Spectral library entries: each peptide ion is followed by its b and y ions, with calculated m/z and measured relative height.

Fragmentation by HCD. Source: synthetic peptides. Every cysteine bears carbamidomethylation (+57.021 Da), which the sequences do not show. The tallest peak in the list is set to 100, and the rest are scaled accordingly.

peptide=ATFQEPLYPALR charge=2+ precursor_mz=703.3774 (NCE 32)
173.092: 4% = b2;
175.119: 5% = y1;
288.203: 1% = y2;
320.160: 1% = b3;
359.240: 1% = y3;
415.250: 5% = y7^2;
448.219: 4% = b4;
456.293: 24% = y4;
577.262: 4% = b5;
619.356: 8% = y5;
674.314: 1% = b6;
732.440: 4% = y6;
787.398: 1% = b7;
829.493: 100% = y7;
950.462: 1% = b8;
958.536: 24% = y8;
1086.594: 8% = y9;
1233.663: 3% = y10

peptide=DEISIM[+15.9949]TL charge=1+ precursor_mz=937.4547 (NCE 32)
233.150: 5% = y2;
245.077: 100% = b2;
358.161: 35% = b3;
380.185: 39% = y3;
445.193: 38% = b4;
493.269: 4% = y4;
558.277: 3% = b5;
705.312: 2% = b6

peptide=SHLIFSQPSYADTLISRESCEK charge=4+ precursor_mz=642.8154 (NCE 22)
147.113: 4% = y1;
225.098: 4% = b2;
338.182: 7% = b3;
343.187: 8% = b6^2;
407.216: 5% = b7^2;
451.266: 14% = b4;
455.743: 3% = b8^2;
499.259: 2% = b9^2;
585.945: 64% = y15^3;
598.335: 17% = b5;
611.808: 6% = y10^2;
616.309: 2% = b11^2;
669.322: 8% = y11^2;
685.367: 11% = b6;
704.840: 22% = y12^2;
786.372: 30% = y13^2;
813.425: 22% = b7;
829.888: 15% = y14^2;
878.415: 100% = y15^2;
1008.478: 2% = y8

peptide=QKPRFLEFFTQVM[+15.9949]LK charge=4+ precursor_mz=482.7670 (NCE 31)
147.113: 31% = y1;
260.197: 12% = y2;
368.207: 6% = y6^2;
407.232: 33% = y3;
441.741: 22% = y7^2;
450.259: 8% = b7^2;
506.301: 74% = y4;
515.276: 100% = y8^2;
523.793: 44% = b8^2;
597.327: 15% = b9^2;
634.359: 46% = y5;
647.851: 6% = b10^2;
735.407: 25% = y6;
882.475: 14% = y7;
899.510: 9% = b7;
900.497: 5% = y14^2;
1029.544: 5% = y8;
1046.578: 10% = b8

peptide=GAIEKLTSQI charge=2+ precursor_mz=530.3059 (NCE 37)
129.066: 46% = b2;
132.102: 90% = y1;
242.150: 100% = b3;
260.160: 18% = y2;
345.213: 17% = y6^2;
347.193: 10% = y3;
357.213: 5% = b7^2;
371.193: 18% = b4;
400.729: 5% = b8^2;
448.240: 8% = y4;
499.287: 16% = b5;
561.324: 5% = y5;
612.372: 52% = b6;
689.419: 39% = y6;
713.419: 25% = b7;
800.451: 31% = b8;
818.462: 35% = y7;
931.546: 7% = y8

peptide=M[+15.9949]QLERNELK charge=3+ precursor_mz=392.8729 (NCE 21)
147.113: 15% = y1;
260.197: 34% = y2;
276.101: 14% = b2;
330.195: 12% = y5^2;
389.185: 5% = b3;
394.717: 61% = y6^2;
451.259: 100% = y7^2;
459.211: 27% = b7^2;
503.282: 3% = y4;
515.288: 43% = y8^2;
917.415: 4% = b7

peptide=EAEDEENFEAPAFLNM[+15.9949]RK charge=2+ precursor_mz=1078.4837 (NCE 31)
147.113: 1% = y1;
201.087: 11% = b2;
303.214: 7% = y2;
330.130: 9% = b3;
445.157: 15% = b4;
450.249: 6% = y3;
564.292: 22% = y4;
574.199: 22% = b5;
670.345: 2% = y11^2;
677.376: 19% = y5;
703.242: 15% = b6;
727.366: 4% = y12^2;
791.888: 4% = y13^2;
817.285: 11% = b7;
824.445: 17% = y6;
856.409: 13% = y14^2;
895.482: 4% = y7;
913.923: 5% = y15^2;
964.353: 15% = b8;
992.535: 100% = y8;
1063.572: 46% = y9;
1093.396: 8% = b9;
1164.433: 9% = b10;
1192.614: 25% = y10;
1339.683: 11% = y11;
1453.726: 9% = y12

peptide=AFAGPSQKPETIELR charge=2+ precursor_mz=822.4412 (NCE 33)
175.119: 13% = y1;
219.113: 16% = b2;
288.203: 13% = y2;
290.150: 5% = b3;
347.171: 5% = b4;
417.246: 6% = y3;
530.330: 2% = y4;
531.256: 2% = b6;
600.833: 3% = y10^2;
631.377: 7% = y5;
649.359: 23% = y11^2;
659.315: 4% = b7;
677.870: 38% = y12^2;
713.388: 34% = y13^2;
760.420: 3% = y6;
786.923: 11% = y14^2;
787.410: 7% = b8;
857.473: 100% = y7;
985.568: 25% = y8;
1013.505: 1% = b10;
1113.626: 8% = y9;
1200.658: 6% = y10;
1227.637: 2% = b12;
1297.711: 11% = y11;
1354.733: 10% = y12;
1356.679: 2% = b13;
1425.770: 6% = y13;
1469.763: 1% = b14